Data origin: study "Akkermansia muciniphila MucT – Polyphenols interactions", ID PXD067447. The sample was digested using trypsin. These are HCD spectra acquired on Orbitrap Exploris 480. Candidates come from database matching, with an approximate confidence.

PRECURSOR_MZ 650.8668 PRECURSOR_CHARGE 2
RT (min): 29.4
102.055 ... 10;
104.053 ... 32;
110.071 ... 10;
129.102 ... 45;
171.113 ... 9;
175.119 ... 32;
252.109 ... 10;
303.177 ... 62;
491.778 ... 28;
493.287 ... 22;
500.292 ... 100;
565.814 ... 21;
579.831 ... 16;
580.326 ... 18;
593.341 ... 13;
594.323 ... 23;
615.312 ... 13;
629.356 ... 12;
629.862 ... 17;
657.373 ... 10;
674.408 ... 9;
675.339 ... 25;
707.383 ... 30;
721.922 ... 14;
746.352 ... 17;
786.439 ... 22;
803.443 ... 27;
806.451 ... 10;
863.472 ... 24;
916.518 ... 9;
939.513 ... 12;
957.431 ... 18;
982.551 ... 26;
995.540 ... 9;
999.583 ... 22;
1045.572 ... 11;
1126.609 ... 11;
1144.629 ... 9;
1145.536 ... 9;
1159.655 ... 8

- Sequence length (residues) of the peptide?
  Peptide length = 11 residues.

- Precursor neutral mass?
  (m/z − 1.00728) × 2 = 1299.719 Da.

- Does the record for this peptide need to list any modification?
  None.

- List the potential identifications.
  IGMPVEVIMRR
Chance of being right: 99%

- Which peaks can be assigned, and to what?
  500.29 = y8^2, 104.05 = immonium M, 175.12 = y1, 491.78 = y8-NH3^2, 982.55 = y8-NH3, 594.32 = y10^2, 999.58 = y8, 565.81 = y9^2, 1126.61 = b10, 102.06 = immonium E, 171.11 = b2, 674.41 = y5
Looks chimeric with: LTREDMPNMGVNAFTVR, charge 3, m/z 650.99; its peaks: 593.34 = y5, 615.31 = b5, 707.38 = y6, 746.35 = b6, 806.45 = y7, 863.47 = y8